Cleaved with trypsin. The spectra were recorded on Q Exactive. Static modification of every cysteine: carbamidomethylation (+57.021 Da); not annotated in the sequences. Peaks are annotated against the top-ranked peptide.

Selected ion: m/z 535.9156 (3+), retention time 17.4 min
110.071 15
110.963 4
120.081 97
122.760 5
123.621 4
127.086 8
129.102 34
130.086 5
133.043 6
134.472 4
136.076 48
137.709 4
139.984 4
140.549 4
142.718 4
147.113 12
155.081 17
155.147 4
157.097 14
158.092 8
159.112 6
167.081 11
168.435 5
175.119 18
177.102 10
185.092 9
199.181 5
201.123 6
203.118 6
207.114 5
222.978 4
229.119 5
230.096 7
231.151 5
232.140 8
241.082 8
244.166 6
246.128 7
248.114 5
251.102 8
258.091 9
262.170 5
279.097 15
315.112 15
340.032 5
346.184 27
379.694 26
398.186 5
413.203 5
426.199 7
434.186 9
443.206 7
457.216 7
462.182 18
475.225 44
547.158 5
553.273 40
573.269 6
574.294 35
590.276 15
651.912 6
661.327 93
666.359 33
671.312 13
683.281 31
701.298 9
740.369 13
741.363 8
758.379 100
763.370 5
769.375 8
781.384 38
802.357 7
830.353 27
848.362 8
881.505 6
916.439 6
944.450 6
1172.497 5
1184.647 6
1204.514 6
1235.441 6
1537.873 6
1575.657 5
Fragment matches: y(1) +R 175.119, y(2) +G 232.140, y(3) +N 346.184, y(4) +E 475.225, y(5) +V 574.294, y(6) +S 661.327, y(7) +P 758.379, y(7)^2 379.694, b(6) 701.298, b(7) +F 848.362, y(1)-NH3 158.092, y(4)-H2O 457.216, y(7)-H2O 740.369, y(9)-H2O 944.450, b(2)-H2O 241.082, b(3)-H2O^2 185.092, b(6)-H2O 683.281, b(7)-H2O 830.353, internal-VE-CO 201.123, internal-VE 229.119, internal-PC-CO 230.096, internal-PC 258.091, internal-PCG 315.112, internal-PSVE 413.203, internal-KPCG 443.206, internal-PCGF 462.182, immonium F 120.081, immonium C(cam) 133.043
Rank 1: EEKPCGFPSVENGR
ID confidence: very strong
Modified residues: only the fixed ones; Chemical formula: C67H104N20O24S; Cleavages seen: 8 of 13; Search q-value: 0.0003; Neutral mass: 1604.725 Da; Cleavage: one end was not made by the enzyme